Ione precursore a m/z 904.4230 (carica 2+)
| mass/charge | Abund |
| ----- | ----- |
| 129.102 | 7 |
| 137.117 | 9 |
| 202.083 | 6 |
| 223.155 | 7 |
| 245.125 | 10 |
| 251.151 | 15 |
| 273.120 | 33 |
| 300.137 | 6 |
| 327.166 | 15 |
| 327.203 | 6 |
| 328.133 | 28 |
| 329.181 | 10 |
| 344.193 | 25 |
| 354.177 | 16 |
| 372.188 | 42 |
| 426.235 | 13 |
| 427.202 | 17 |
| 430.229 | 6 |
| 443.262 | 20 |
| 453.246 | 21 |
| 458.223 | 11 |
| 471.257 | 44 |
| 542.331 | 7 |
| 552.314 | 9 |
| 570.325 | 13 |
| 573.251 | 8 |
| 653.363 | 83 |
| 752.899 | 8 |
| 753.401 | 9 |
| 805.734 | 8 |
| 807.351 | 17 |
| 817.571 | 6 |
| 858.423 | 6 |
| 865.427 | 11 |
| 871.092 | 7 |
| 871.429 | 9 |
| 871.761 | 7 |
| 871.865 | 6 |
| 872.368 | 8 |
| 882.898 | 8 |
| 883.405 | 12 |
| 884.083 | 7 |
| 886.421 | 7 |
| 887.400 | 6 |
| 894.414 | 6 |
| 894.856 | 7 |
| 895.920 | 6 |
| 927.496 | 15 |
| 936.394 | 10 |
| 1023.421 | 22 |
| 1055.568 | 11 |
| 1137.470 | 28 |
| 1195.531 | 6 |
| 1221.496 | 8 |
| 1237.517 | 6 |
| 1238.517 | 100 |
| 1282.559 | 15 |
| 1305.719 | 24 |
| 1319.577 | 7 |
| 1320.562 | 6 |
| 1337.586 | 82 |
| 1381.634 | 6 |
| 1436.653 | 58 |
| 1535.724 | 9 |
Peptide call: GSGAVVVTNSESFDESGR[Label:13C(6)15N(4)] (prob. 0.99)
Precursor mass error: +3.0 ppm
Cleavages seen: 12 of 17
Protein match: Peroxisomal multifunctional enzyme type 2 (Mfe2, Q9VXJ0)
Protein's organism: Drosophila melanogaster
Peaks accounted for:
202.08: b3
245.13: a4
273.12: b4
327.20: int GAVV
329.18: y3
344.19: a5
354.18: b5-H2O
372.19: b5
443.26: a6
453.25: b6-H2O
458.22: y4
471.26: b6
542.33: a7
552.31: b7-H2O
570.33: b7
573.25: y5
653.36: b8-H2O
807.35: y7
936.39: y8
1023.42: y9
1137.47: y10
1221.50: y11-NH3
1238.52: y11
1319.58: y12-H2O
1320.56: y12-NH3
1337.59: y12
1436.65: y13
1535.72: y14

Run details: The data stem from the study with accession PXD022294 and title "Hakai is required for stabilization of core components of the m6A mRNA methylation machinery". The sample material stems from Drosophila melanogaster. Conditions of this sample: strain: S2R+; material: cells; silac mix: Hakai knockdown (heavy) vs lacZ control knockdown (light), forward. Protein cleavage by trypsin. The instrument was Q Exactive Plus, and the fragmentation method was HCD.